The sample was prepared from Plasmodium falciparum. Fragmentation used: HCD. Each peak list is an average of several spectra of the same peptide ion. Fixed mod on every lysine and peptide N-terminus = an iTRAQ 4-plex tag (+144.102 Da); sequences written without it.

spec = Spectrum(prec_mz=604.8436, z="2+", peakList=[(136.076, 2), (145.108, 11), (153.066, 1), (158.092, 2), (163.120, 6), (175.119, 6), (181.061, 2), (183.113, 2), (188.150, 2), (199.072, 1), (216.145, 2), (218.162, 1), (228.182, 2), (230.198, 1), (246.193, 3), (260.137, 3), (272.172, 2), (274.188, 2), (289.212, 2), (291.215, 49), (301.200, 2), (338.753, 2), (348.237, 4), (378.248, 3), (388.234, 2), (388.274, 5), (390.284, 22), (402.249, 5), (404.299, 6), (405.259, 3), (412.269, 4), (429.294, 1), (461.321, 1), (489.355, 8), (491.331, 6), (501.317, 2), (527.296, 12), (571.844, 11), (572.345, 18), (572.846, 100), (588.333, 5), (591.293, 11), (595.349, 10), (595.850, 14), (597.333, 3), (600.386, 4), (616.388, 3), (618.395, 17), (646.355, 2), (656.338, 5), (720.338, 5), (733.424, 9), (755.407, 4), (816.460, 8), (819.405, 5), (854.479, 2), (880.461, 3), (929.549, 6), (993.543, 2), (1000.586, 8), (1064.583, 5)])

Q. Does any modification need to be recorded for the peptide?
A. Yes. Modification list: oxidation on M3.

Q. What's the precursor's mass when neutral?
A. First m/z − 1.00728, then × 2: 1207.673 Da.

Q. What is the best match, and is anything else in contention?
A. ALM[Oxidation]DEVVK
Probability: 99%

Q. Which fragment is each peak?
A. 145.108 (tag ion), 188.150 (a1), 216.145 (b1), 274.188 (y1-NH3), 291.215 (y1), 390.284 (y2), 412.269 (b3-CH4SO), 489.355 (y3), 527.296 (b4-CH4SO), 572.846 (parent-CH4SO(2+)), 591.293 (b4), 600.386 (y4-H2O), 618.395 (y4), 656.338 (b5-CH4SO), 720.338 (b5), 733.424 (y5), 755.407 (b6-CH4SO), 816.460 (y6-CH4SO), 819.405 (b6), 854.479 (b7-CH4SO), 880.461 (y6), 929.549 (y7-CH4SO), 993.543 (y7)